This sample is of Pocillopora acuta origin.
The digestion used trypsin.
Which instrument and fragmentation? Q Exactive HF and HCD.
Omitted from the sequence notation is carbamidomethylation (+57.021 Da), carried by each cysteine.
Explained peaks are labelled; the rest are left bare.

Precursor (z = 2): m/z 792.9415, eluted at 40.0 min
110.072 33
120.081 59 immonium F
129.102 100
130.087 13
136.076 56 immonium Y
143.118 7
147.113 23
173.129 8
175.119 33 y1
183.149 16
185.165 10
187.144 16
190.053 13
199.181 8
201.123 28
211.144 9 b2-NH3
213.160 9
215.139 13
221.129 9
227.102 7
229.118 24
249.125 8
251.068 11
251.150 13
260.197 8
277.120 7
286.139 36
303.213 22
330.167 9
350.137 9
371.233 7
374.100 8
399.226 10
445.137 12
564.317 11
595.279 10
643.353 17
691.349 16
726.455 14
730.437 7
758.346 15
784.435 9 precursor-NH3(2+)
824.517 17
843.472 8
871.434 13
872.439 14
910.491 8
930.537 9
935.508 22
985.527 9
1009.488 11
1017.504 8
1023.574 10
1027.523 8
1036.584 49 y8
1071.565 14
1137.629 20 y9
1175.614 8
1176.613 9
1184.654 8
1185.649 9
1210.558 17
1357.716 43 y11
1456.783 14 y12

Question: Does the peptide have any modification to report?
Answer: No, there is none to report.

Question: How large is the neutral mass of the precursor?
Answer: 1583.868 Da, the result of (m/z minus 1.00728) times 2.

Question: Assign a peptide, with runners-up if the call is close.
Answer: KVGYTPDYIFLLR
Est. probability: 99%
Competing matches: none close

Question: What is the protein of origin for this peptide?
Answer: Clathrin heavy chain (pdam_00013922, A0A3M6UBG5, Pocillopora damicornis), residues 487 to 499 (not unique: other genes encoding it, 1).